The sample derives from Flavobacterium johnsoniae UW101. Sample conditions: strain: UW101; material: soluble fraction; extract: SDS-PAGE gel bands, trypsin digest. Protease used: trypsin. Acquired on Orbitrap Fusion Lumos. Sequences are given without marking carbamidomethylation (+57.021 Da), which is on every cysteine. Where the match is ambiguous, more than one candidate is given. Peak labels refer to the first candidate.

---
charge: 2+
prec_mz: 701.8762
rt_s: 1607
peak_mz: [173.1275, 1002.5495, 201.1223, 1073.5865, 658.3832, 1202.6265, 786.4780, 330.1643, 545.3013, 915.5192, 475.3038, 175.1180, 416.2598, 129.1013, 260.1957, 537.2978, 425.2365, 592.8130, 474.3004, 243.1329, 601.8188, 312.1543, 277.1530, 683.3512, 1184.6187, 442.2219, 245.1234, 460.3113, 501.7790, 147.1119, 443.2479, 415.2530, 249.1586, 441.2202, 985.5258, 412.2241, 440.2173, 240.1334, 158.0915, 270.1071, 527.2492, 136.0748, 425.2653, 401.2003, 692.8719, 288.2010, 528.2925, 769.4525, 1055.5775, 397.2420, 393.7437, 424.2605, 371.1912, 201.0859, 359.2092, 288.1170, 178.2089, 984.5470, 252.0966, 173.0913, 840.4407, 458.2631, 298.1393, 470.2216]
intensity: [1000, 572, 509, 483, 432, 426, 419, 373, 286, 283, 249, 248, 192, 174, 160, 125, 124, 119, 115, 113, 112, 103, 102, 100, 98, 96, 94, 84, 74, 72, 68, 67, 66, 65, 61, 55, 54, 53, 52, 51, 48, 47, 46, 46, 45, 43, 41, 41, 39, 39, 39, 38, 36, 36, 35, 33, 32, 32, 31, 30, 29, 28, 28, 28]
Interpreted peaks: {"y1 +R": 175.1180, "y2 +L": 288.2010, "y3 +Q": 416.2598, "y4 +E": 545.3013, "y5 +L": 658.3832, "y6 +K": 786.4780, "y6++": 393.7437, "y7 +E": 915.5192, "y7++": 458.2631, "y8 +S": 1002.5495, "y8++": 501.7790, "y9 +A": 1073.5865, "y9++": 537.2978, "y10 +E": 1202.6265, "y10++": 601.8188, "b2 +SL": 201.1223, "b3 +E": 330.1643, "b4 +A": 401.2003, "y1-NH3": 158.0915, "y6-NH3": 769.4525, "y8-H2O": 984.5470, "y8-NH3": 985.5258, "y9-H2O": 1055.5775, "y9-H2O++": 528.2925, "y10-H2O": 1184.6187, "y10-H2O++": 592.8130, "b3-H2O": 312.1543, "b5-H2O": 470.2216, "b8-H2O": 840.4407, "a2": 173.1275, "prec-H2O++": 692.8719, "internal EA-CO": 173.0913, "internal EA": 201.0859, "internal LE": 243.1329, "internal EAS-H2O": 270.1071, "internal EAS": 288.1170, "internal LEQ": 371.1912}
Possible sequences:
1. SLEASEKLEQLR [99%]
Modified residues: none
Calculated mass: 1401.7464 Da
Error: -6.1 ppm
Intensity explained: 76%
Bonds covered: 10 of 11
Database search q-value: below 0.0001
Organism: Flavobacterium johnsoniae
Precursor neutral mass: 1401.738 Da
Order taken from the database: S1-L2